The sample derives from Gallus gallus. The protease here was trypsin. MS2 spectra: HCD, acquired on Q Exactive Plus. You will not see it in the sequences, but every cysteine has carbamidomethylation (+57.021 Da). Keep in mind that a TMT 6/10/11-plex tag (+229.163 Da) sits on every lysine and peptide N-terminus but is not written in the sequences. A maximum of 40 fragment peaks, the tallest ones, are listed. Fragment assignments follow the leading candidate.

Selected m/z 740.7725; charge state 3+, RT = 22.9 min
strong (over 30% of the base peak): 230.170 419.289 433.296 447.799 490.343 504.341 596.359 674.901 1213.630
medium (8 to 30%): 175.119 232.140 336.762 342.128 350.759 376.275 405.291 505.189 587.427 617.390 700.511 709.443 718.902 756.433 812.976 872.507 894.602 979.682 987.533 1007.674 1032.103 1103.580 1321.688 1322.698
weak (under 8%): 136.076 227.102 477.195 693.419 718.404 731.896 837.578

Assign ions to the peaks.
y1 376.275 | y2 433.296 | y3 596.359 | y4 709.443 | y5 872.507 | y6 987.533 | y8 1213.630 | b1 587.427 | b2 700.511 | b2^2+ 350.759 | b3 837.578 | b3^2+ 419.289 | b4^2+ 447.799 | b5 1007.674 | b5^2+ 504.341 | b7^2+ 617.390 | b8^2+ 674.901 | b9^2+ 756.433 | b10^2+ 812.976 | a5 979.682 | PE internal 227.102 | PED internal 342.128 | PEDY internal 505.189 | imm Y 136.076 | tag ion 230.170

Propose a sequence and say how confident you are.
KLHGLPEDYLYGK (confidence 99%)

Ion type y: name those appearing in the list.
y1, y2, y3, y4, y5, y6 and y8.

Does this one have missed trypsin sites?
The peptide has 1, after K1.

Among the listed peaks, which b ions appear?
b1, b2, b3, b4, b5, b7, b8, b9 and b10.